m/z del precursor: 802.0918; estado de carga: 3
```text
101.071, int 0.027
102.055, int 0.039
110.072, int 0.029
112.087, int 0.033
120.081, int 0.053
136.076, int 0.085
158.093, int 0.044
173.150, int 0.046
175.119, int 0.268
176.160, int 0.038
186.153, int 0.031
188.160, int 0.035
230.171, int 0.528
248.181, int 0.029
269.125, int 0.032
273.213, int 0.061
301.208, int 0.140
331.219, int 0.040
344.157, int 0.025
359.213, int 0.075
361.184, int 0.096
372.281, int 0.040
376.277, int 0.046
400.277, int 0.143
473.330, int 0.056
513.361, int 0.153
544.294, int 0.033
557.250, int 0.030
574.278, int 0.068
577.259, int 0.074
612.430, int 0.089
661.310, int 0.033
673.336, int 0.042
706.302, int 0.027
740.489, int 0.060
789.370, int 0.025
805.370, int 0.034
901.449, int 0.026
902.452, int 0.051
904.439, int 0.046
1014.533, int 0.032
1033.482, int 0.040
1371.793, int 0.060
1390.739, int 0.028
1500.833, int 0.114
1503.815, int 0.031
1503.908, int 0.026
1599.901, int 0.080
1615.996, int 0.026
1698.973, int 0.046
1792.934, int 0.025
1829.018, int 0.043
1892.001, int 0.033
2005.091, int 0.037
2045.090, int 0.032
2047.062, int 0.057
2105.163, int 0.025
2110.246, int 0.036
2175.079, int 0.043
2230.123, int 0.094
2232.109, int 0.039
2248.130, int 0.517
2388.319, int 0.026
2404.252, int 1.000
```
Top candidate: (+229.16)-EGQEEVLK(+229.16)EVVESEGER
Confidence: confident, 99%
Intensity explained: 54%; Bond coverage: 12 of 16; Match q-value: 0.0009; Species: Homo sapiens
Interpreted peaks: 2404.252 = precursor; 230.171 = tag ion; 175.119 = y1; 1500.833 = b9; 361.184 = y3; 1599.901 = b10; 359.213 = b1; 577.259 = y5; 1371.793 = b8; 904.439 = y8; 1698.973 = b11; 158.093 = y1-NH3; 673.336 = b4; 1033.482 = y9; 331.219 = a1; 102.055 = immonium E; 805.370 = y7; 544.294 = b3; 112.087 = immonium R-NH3; 1014.533 = b7; 1503.815 = y11; 1390.739 = y10; 101.071 = immonium Q; 706.302 = y6; 901.449 = b6; 344.157 = y3-NH3

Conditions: Sample origin: Homo sapiens. Sample conditions: strain: iPSC line with NKX2-1 GFP and SFTPC tdTomato reporters; material: iPSC-derived alveolar epithelial type 2 cells; genotype: doxycycline-inducible KRAS G12D in AAVS1; extract: whole proteome; tmt mix: doxycycline vs vehicle. Protease: trypsin. The measurements were made on Q Exactive HF-X. The software merged each recognised isotope cluster into one peak at charge 1.